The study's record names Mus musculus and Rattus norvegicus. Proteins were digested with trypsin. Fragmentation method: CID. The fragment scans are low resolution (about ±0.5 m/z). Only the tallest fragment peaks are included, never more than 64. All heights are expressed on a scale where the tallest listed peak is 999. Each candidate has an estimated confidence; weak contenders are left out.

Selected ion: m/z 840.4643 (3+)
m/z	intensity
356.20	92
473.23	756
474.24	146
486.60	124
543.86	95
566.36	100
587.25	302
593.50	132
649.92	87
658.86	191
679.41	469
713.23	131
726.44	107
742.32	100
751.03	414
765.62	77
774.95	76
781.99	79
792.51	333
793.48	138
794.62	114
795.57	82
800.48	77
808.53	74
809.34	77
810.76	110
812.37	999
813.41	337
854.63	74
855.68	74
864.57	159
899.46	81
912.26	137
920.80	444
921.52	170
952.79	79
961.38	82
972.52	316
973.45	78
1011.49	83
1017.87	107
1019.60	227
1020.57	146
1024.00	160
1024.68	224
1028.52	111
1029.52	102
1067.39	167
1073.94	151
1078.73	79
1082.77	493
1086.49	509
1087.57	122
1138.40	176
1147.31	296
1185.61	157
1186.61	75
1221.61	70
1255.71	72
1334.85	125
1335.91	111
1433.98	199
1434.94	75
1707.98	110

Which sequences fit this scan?
LLEPLIIQVTTLVNC[Carbamidomethyl]PQNPSNR [firm, 99%]

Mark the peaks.
356.20 [b3]; 473.23 [y4]; 474.24 [y4 isotope]; 543.86 [y9++]; 566.36 [b5]; 587.25 [y5]; 593.50 [y10++]; 649.92 [y11++]; 658.86 [b12-H2O++]; 679.41 [b6]; 742.32 [y13-NH3++ or y13-H2O++]; 751.03 [y13++]; 765.62 [b14-H2O++]; 774.95 [b14++]; 792.51 [b7]; 793.48 [b7 isotope]; 800.48 [y14++]; 812.37 [y7]; 813.41 [y7 isotope]; 854.63 [b15++]; 864.57 [y15++]; 920.80 [y16++]; 972.52 [y8]; 973.45 [y8 isotope]; 1019.60 [b9]; 1020.57 [b9 isotope]; 1024.00 [b18++]; 1082.77 [y19++]; 1086.49 [y9]; 1087.57 [y9 isotope]; 1147.31 [y20++]; 1185.61 [y10]; 1186.61 [y10 isotope]; 1221.61 [b11]; 1334.85 [b12]; 1335.91 [b12 isotope]; 1433.98 [b13]; 1434.94 [b13 isotope]; 1707.98 [b15]

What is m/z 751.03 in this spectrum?
The signal at m/z 751.03 is annotated y13++: the last 13 residues (TTLVNCPQNPSNR), charge 2+.